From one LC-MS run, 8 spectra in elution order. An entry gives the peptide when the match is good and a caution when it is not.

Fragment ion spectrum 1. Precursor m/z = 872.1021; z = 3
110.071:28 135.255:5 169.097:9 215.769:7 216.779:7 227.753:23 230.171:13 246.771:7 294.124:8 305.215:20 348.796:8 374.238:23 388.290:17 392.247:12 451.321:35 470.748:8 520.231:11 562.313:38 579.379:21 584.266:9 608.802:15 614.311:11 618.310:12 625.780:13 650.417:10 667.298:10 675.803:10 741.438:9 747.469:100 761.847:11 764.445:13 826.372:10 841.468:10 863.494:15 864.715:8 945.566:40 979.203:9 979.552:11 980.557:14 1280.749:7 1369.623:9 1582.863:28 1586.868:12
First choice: not identified

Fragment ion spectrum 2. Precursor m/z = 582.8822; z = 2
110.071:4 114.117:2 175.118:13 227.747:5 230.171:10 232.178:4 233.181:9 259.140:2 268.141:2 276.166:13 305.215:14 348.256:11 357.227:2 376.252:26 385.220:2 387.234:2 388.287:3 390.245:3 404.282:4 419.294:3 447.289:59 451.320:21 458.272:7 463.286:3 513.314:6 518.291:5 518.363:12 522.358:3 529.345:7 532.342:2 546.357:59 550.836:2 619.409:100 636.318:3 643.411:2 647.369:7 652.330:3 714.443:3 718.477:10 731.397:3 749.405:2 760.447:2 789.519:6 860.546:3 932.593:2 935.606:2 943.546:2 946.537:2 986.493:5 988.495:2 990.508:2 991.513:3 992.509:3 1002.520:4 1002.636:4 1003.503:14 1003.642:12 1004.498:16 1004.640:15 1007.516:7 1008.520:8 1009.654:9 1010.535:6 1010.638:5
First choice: no reliable match

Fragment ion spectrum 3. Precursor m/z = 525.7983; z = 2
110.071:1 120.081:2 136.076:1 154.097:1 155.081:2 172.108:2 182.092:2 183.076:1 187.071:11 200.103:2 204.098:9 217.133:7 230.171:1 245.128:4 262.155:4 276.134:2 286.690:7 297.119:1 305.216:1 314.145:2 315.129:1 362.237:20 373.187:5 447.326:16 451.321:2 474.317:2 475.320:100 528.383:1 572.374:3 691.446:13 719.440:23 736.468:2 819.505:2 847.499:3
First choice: not identified

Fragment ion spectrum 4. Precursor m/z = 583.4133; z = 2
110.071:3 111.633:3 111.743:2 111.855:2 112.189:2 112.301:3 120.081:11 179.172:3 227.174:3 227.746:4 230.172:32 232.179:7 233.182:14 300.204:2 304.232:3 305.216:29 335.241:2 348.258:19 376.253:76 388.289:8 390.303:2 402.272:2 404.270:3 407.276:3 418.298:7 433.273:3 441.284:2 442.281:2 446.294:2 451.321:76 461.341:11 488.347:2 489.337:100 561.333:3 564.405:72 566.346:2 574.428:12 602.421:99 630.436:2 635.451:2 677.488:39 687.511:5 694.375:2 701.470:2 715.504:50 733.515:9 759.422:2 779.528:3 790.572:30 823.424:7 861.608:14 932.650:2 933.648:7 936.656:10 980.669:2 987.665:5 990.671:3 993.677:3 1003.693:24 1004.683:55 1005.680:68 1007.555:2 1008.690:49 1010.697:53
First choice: unknown

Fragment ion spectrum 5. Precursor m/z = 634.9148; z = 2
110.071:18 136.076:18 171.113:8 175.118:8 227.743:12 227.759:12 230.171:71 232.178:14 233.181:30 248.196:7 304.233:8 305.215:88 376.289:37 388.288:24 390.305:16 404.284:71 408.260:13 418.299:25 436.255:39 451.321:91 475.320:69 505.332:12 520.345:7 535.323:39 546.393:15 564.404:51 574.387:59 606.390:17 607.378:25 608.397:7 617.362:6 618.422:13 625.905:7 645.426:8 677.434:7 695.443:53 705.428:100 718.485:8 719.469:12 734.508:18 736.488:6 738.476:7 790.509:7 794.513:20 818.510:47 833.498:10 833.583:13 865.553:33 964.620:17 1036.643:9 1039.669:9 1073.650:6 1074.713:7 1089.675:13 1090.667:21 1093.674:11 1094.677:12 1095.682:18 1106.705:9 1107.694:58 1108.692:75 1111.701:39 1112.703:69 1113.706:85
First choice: no confident match

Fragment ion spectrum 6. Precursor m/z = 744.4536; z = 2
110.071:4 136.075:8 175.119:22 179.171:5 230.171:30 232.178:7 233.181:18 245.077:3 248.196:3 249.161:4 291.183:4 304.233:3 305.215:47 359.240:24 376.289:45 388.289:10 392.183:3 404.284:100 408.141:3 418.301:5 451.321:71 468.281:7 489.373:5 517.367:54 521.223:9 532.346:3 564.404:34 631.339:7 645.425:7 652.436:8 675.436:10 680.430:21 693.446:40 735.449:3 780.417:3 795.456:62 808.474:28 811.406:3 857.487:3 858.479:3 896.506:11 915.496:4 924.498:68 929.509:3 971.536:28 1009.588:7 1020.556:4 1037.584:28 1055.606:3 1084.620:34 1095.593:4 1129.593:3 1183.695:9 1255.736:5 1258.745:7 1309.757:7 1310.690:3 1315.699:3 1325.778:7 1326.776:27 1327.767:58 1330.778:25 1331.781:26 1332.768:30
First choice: [TMTpro]-YLVDEIK[TMTpro] [70%]
Labelled peaks:
ion	m/z
y1	451.321
b5	924.498
b4	795.456
cleaved tag	305.215
y3	693.446
y2	564.404
y4	808.474
b6	1037.584
b3	680.430
a5	896.506
y3-H2O	675.436
a3	652.436
Y immonium	136.075
b1	468.281
a6	1009.588
parent-H2O^2	735.449

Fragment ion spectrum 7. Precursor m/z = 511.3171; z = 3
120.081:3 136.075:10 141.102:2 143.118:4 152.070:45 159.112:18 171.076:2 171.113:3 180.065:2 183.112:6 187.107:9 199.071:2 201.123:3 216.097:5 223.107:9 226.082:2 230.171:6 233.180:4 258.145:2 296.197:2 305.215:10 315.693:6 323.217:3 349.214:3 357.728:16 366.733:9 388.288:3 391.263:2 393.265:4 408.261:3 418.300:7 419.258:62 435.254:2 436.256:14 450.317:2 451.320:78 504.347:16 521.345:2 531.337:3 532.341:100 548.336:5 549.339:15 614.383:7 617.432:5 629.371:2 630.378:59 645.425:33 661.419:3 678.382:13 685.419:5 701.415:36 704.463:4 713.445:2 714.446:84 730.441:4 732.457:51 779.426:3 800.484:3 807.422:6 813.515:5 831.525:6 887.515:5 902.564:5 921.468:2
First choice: no peptide assigned

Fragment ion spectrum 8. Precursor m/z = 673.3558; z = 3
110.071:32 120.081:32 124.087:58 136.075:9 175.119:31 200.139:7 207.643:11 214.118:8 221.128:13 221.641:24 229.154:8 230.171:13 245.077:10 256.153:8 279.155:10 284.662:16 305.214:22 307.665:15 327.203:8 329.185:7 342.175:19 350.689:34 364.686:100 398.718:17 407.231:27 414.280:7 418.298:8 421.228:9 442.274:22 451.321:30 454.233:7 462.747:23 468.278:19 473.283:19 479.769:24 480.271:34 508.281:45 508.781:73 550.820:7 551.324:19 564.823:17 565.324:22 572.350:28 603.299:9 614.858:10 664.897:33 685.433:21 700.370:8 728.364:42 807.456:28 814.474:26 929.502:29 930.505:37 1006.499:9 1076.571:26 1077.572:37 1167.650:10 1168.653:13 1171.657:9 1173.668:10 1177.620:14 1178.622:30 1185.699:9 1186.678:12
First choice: no peptide assigned

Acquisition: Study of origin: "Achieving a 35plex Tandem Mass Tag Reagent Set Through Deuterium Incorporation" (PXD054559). The sample under study is from Homo sapiens. Conditions of this sample: material: cells. Protein digestion was performed with trypsin. Fragmentation | HCD.